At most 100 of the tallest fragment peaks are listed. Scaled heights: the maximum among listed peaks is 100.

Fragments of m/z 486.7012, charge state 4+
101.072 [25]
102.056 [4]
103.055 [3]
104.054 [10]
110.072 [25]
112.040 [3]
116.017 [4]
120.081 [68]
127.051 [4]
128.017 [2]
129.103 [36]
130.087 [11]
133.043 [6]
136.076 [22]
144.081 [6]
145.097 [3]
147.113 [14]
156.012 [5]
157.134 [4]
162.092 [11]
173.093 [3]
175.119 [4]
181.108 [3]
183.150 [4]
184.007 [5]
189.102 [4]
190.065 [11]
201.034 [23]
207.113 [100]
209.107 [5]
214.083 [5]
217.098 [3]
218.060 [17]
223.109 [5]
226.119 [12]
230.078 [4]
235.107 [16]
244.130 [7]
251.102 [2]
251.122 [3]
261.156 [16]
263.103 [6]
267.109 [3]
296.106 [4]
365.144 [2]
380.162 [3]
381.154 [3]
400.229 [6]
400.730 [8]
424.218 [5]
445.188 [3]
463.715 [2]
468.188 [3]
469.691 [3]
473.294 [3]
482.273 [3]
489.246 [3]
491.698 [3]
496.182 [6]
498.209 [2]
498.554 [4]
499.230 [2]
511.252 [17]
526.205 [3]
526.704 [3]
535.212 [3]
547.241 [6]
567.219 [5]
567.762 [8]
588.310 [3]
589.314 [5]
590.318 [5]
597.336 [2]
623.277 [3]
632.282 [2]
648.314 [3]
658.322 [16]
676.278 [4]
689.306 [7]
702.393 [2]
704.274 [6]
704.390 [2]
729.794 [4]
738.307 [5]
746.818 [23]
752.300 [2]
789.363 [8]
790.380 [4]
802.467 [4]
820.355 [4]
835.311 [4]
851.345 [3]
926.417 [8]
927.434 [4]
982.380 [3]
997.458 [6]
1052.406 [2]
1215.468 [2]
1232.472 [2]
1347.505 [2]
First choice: GC[Carbamidomethyl]SFDNEHAHMFSYNK
Reliability: 99%
Modifications: carbamidomethylation on C2
Chemical formula: C83H114N24O27S2
Error: +1.6 ppm
Explained intensity: 66%
Species: Plasmodium falciparum
Measured neutral mass: 1942.776 Da
Residues whose order the peaks leave open: G1-C2
Assignments:
102.056	imm(E)
104.054	imm(M)
110.072	imm(H)
120.081	imm(F)
129.103	y1-H2O+
130.087	y1-NH3+
133.043	imm(C(cam))
136.076	imm(Y)
147.113	y1+
190.065	a2+
207.113	internal SF-CO
217.098	internal SF-H2O
218.060	b2+
223.109	internal SY-CO
230.078	internal DN
235.107	internal SF
244.130	y2-NH3+
251.102	internal SY
261.156	y2+
263.103	internal FD
267.109	internal EH
365.144	internal SYN
381.154	internal NEH
424.218	y3+
463.715	y7++
496.182	internal DNEH
498.209	y12+++
499.230	y8++
511.252	y4+
547.241	y13+++
567.762	y9++
623.277	y10-H2O++
632.282	y10++
658.322	y5+
689.306	y11++
738.307	y12-NH3++
746.818	y12++
789.363	y6+
820.355	y13++
926.417	y7+
997.458	y8+

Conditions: Taxonomy: Plasmodium falciparum 3D7. Sample conditions: strain: 3D7; material: gametocytes; extract: acid-extracted histones, in-gel digest. Protease for the digest: trypsin. Mass spectrometer: Q Exactive Plus.